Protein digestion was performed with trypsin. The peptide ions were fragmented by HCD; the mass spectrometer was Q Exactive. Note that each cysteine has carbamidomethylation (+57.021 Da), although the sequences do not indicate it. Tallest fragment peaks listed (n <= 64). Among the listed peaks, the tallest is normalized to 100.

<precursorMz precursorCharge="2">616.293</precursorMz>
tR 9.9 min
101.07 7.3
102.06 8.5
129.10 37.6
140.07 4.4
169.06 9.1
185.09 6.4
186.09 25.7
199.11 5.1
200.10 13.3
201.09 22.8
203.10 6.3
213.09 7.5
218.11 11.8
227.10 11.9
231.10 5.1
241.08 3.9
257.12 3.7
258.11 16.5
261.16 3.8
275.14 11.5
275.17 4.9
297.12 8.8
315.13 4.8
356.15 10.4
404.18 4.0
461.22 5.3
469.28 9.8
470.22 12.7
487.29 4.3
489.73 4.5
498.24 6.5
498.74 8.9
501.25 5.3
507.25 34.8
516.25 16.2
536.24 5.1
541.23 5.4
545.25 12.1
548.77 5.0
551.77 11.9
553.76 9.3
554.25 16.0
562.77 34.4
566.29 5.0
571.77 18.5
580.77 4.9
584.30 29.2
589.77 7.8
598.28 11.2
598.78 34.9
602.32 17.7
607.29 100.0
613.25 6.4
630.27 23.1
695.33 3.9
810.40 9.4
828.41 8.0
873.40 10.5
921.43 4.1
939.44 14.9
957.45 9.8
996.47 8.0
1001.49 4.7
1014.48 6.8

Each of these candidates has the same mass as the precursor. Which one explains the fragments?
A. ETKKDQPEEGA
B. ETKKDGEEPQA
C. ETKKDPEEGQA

C fits best. Count of matched b and y ions: 9 for A, 11 for B and 15 for C.

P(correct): 99%
Identified fragments:
- y2+, 218.11
- y3+, 275.14
- y4+, 404.18
- y6+, 630.27
- y8+, 873.40
- y9+, 1001.49
- y9++, 501.25
- y10++, 551.77
- b2+, 231.10
- b4+, 487.29
- b5+, 602.32
- b7+, 828.41
- b8+, 957.45
- b9+, 1014.48
- b10++, 571.77
- y2-H2O+, 200.10
- y2-NH3+, 201.09
- y3-H2O+, 257.12
- y3-NH3+, 258.11
- y6-NH3+, 613.25
- b2-H2O+, 213.09
- b4-H2O+, 469.28
- b5-H2O+, 584.30
- b7-H2O+, 810.40
- b8-H2O+, 939.44
- b8-H2O++, 470.22
- b9-H2O+, 996.47
- b9-H2O++, 498.74
- b10-H2O++, 562.77
- a1+, 102.06
- a2+, 203.10
- precursor-H2O++, 607.29
- internal GQ, 186.09
- internal PE-CO, 199.11
- internal PE, 227.10
- internal EGQ-H2O, 297.12
- internal EGQ, 315.13
- internal PEE, 356.15
- internal PEEGQ, 541.23
- imm(Q), 101.07